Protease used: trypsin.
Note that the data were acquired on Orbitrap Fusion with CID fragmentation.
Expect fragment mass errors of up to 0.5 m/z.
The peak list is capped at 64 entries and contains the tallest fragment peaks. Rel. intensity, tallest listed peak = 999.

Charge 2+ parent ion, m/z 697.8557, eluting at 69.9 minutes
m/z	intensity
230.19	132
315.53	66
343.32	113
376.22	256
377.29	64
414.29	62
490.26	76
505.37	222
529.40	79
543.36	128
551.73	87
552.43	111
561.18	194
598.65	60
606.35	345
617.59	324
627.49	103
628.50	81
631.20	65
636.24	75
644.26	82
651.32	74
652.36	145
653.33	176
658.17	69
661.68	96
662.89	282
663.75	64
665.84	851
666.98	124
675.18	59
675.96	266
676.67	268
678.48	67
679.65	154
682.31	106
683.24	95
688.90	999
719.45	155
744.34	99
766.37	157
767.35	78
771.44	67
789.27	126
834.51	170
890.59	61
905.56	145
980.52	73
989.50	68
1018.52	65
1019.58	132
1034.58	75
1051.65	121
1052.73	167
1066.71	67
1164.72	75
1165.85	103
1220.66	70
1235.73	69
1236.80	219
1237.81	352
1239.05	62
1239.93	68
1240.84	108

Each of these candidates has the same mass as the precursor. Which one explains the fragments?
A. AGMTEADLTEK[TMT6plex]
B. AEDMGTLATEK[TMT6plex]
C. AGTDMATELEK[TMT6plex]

AGMTEADLTEK[TMT6plex], option A. Count the b and y ions that match: 13 for A, 6 for B and 6 for C.

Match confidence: secure
Annotation: 376.22: y1 +K[TMT6plex], 505.37: y2 +E, 606.35: y3 +T, 719.45: y4 +L, 834.51: y5 +D, 905.56: y6 +A, 1034.58: y7 +E, 490.26: b5, 561.18: b6 +A, 789.27: b8 +DL, 890.59: b9 +T, 1019.58: b10 +E, 343.32: b4-H2O, 543.36: b6-H2O, 658.17: b7-H2O, 771.44: b8-H2O, 688.90: precursor-H2O²⁺, 377.29: y1+i